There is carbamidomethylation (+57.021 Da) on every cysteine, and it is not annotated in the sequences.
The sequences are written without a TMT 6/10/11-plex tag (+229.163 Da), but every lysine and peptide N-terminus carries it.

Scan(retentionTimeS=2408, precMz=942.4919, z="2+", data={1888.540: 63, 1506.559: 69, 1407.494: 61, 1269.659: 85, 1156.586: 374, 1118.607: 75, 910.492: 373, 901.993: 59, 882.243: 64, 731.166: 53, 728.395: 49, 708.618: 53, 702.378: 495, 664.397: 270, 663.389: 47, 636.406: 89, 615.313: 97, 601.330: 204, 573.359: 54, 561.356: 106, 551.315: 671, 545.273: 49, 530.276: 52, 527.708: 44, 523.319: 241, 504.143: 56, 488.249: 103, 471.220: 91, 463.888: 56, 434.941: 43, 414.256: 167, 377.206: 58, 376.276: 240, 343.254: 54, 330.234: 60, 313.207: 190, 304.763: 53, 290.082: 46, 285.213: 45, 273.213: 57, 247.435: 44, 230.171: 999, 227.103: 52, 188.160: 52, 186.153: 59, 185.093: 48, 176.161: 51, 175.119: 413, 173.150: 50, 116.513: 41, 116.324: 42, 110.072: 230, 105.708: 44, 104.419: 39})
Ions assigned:
ion	m/z
intact tag	230.171
b_3-CH4SO	551.315
y_6	702.378
y_1	175.119
y_10	1156.586
precursor-CH4SO^2	910.492
b_4-CH4SO	664.397
imm(H)	110.072
y_5	601.330
b_2-CH4SO	414.256
y_4	488.249
b_3	615.313
y_4-NH3	471.220
y_11	1269.659
b_8-CH4SO	1118.607
b_1	377.206
y_9^2	530.276
b_4	728.395
Candidate peptides:
1) M[Oxidation]THLPELDTLPSER, probability 99%
Chemical formula: C78[13C]4H135N20[15N]O27S | Calculated mass: 1882.9662 Da | Precursor mass error: +1.6 ppm | Protein match: SEC24 homolog B, COPII coat complex component (Sec24b, Q80ZX0) | Taxon: Mus musculus | Observed mass: 1882.969 Da | Order taken from the database: T2-H3, E6-D8, P11-E13

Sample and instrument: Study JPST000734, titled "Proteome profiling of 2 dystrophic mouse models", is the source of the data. This sample is of Mus musculus origin. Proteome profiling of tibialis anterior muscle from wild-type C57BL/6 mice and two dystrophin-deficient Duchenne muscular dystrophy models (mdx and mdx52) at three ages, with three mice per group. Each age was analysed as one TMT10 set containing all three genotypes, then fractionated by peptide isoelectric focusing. Digestion: trypsin. Peptides were fragmented with HCD and the spectra were recorded on Q Exactive.